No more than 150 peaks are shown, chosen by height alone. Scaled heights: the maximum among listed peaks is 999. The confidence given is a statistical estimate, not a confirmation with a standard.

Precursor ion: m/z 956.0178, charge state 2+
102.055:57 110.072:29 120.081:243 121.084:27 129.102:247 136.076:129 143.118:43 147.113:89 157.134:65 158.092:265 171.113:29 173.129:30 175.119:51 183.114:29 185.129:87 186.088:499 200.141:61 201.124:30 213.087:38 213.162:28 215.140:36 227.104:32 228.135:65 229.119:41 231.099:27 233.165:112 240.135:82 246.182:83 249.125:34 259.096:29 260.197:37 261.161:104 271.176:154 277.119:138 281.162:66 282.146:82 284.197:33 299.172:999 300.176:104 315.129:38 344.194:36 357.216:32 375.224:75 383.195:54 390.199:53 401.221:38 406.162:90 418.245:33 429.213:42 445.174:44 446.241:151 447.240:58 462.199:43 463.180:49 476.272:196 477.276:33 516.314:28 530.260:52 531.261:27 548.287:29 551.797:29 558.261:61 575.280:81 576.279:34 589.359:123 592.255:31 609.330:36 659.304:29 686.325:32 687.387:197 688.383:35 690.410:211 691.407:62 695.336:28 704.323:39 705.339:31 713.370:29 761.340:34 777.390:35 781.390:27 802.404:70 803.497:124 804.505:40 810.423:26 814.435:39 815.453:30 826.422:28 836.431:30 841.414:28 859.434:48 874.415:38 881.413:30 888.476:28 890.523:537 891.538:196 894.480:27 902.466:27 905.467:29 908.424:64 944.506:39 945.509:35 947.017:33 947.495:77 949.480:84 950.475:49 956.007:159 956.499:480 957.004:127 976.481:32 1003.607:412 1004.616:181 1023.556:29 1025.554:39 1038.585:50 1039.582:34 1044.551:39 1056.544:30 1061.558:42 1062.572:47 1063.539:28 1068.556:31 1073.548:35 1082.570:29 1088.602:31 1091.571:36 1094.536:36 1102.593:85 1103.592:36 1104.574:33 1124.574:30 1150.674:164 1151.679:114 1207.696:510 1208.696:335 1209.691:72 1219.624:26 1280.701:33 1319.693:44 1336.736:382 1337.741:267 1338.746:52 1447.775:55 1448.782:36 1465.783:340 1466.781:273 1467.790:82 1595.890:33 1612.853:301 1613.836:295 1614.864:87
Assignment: NALFEEGFISLTLTEVK (confident, 99%)
Mods: none | Calculated mass: 1910.0037 Da | Error: +9.1 ppm | Intensity explained: 69% | Backbone bonds with an ion: 15 of 16 | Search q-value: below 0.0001 | Order not fixed by the main ion series: N1-A2
Ions assigned:
| m/z | ion |
|---|---|
| 102.055 | immonium E |
| 120.081 | immonium F |
| 121.084 | immonium F 13C |
| 129.102 | y1-H2O |
| 147.113 | y1 |
| 157.134 | internal AL-CO |
| 158.092 | a2 |
| 173.129 | internal IS-CO |
| 183.114 | internal IS-H2O |
| 185.129 | internal AL |
| 186.088 | b2 |
| 201.124 | internal IS |
| 213.087 | internal TE-H2O |
| 215.140 | internal LT |
| 229.119 | internal EV |
| 231.099 | internal TE |
| 233.165 | internal LF-CO |
| 246.182 | y2 |
| 249.125 | internal FE-CO |
| 261.161 | internal LF |
| 271.176 | a3 |
| 277.119 | internal FE |
| 281.162 | b3-H2O |
| 282.146 | b3-NH3 |
| 299.172 | b3 |
| 300.176 | b3 13C |
| 357.216 | y3-H2O |
| 375.224 | y3 |
| 406.162 | internal FEE |
| 418.245 | a4 |
| 429.213 | b4-NH3 |
| 446.241 | b4 |
| 447.240 | b4 13C |
| 463.180 | internal FEEG |
| 476.272 | y4 |
| 477.276 | y4 13C |
| 558.261 | b5-NH3 |
| 575.280 | b5 |
| 576.279 | b5 13C |
| 589.359 | y5 |
| 686.325 | b6-H2O |
| 690.410 | y6 |
| 691.407 | y6 13C |
| 704.323 | b6 |
| 761.340 | b7 |
| 803.497 | y7 |
| 804.505 | y7 13C |
| 890.523 | y8 |
| 908.424 | b8 |
| 947.017 | p-H2O(2+) |
| 947.495 | p-NH3(2+) |
| 956.007 | p(2+) |
| 1003.607 | y9 |
| 1004.616 | y9 13C |
| 1150.674 | y10 |
| 1151.679 | y10 13C |
| 1207.696 | y11 |
| 1208.696 | y11 13C |
| 1209.691 | y11 13C2 |
| 1336.736 | y12 |
| 1337.741 | y12 13C |
| 1338.746 | y12 13C2 |
| 1447.775 | y13-H2O |
| 1448.782 | y13-H2O 13C |
| 1465.783 | y13 |
| 1466.781 | y13 13C |
| 1467.790 | y13 13C2 |
| 1612.853 | y14 |

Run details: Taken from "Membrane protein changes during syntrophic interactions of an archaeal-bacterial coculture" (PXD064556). Species listed for the study: Nitratidesulfovibrio vulgaris str. Hildenborough and Methanococcus maripaludis S2. Sample conditions: treatment: monoculture; material: whole cells; medium: CCMA medium, anaerobic, 37 °C; time: stationary phase. The protease here was trypsin. Mass spectrometer: Orbitrap Exploris 480. Fragmentation method: HCD.